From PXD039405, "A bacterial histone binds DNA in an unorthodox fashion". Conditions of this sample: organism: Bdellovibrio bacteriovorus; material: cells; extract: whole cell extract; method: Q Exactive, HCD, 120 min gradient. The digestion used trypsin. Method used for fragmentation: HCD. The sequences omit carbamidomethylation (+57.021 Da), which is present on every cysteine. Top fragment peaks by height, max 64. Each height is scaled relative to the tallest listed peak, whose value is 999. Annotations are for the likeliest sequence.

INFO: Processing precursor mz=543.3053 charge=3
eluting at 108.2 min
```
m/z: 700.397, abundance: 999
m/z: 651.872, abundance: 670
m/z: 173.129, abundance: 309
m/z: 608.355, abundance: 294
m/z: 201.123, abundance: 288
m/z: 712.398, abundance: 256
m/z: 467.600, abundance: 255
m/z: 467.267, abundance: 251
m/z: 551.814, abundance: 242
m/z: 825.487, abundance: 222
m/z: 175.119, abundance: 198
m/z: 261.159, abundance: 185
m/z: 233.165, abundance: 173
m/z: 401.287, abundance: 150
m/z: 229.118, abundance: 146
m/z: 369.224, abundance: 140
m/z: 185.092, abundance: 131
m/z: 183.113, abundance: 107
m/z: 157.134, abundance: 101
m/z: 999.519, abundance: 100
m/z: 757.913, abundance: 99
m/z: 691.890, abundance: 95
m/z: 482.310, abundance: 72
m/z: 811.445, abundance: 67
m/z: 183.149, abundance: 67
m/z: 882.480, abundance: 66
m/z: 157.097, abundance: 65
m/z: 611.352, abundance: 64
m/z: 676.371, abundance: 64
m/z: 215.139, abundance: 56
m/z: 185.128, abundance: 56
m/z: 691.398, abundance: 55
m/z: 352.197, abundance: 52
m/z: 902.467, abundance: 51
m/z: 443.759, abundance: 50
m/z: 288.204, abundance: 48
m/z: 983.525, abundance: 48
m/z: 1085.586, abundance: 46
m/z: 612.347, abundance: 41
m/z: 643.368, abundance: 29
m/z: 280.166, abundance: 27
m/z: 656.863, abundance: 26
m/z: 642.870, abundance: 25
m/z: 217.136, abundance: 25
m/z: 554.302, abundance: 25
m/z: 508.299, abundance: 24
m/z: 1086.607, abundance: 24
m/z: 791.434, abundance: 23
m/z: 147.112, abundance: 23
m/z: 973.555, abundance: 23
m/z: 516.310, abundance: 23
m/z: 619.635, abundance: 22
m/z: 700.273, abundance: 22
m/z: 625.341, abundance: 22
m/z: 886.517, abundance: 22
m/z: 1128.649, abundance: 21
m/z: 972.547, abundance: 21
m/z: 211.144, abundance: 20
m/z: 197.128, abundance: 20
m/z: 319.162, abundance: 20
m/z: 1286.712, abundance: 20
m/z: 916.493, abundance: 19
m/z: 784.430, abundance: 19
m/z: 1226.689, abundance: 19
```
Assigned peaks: 175.119 y1 +R | 288.204 y2 +I | 401.287 y3 +L | 516.310 y4 +D | 508.299 y8++ | 551.814 y9++ +S | 608.355 y10++ +I | 651.872 y11++ +S | 700.397 y12++ +P | 467.267 y12+++ | 757.913 y13++ +D | 229.118 b2 +ID | 784.430 y6-NH3 | 1085.586 y9-NH3 | 642.870 y11-H2O++ | 691.398 y12-H2O++ | 691.890 y12-NH3++ | 201.123 a2 | 157.097 PS-CO internal | 185.092 PS internal | 197.128 TI-H2O internal | 215.139 TI internal | 467.600 y12+++ iso1 | 643.368 y11-H2O++ iso1
What it could be:
- IDPSISTIREDLIR (99%)
Mods: none
Chemical formula: C70H122N20O24
Calculated mass: 1626.8941 Da
Mass error: -0.0 ppm
Share of listed intensity explained: 61%
Bond coverage: 10 of 13
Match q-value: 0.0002
Protein's organism: Bdellovibrio bacteriovorus
Precursor neutral mass: 1626.894 Da
Residues whose order the peaks leave open: T7-E10